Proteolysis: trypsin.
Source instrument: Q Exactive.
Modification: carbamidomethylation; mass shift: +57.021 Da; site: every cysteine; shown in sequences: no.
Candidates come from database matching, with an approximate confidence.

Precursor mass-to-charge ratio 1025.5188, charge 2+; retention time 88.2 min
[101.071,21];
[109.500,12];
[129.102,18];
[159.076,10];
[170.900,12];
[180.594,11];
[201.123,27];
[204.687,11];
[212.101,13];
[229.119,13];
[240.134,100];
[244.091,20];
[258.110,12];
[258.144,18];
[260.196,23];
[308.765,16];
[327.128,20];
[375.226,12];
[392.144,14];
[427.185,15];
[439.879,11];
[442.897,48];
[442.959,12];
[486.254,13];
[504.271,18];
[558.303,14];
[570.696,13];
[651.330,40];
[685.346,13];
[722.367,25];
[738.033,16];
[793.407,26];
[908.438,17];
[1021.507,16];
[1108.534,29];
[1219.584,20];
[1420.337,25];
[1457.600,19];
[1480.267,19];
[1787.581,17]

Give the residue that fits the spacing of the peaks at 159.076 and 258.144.
The gap is 99.068, which matches valine (V), residue mass 99.068.

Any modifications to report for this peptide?
No, there is none to report.

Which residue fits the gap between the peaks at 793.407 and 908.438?
The gap comes to 115.031. The residue that fits is aspartate (D), residue mass 115.027.

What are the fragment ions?
y2 +LK 260.196; y3 +D 375.226; y4 +E 504.271; y5 +F 651.330; y6 +A 722.367; y7 +A 793.407; y8 +D 908.438; y9 +I 1021.507; y10 +S 1108.534; b2 +GT 159.076; b3 +V 258.144; b5 +LD 486.254; y1-H2O 129.102; y11-NH3 1219.584; b3-H2O 240.134; int TV 201.123; int LD 229.119; int DQ 244.091; int DAA 258.110; int FED 392.144; imm(Q) 101.071

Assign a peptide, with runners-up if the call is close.
GTVLDQTVQSIDAAFEDLK, 99%

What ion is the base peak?
The peak at m/z 240.134 is assigned to b3-H2O, which represents the first 3 residues (GTV), charge 1+ after loss of water.

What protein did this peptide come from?
Uncharacterized protein (HMPREF9195_00429, A0AA87NTM1, Treponema medium), residues 916 to 934.

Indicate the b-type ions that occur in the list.
b2, b3 and b5.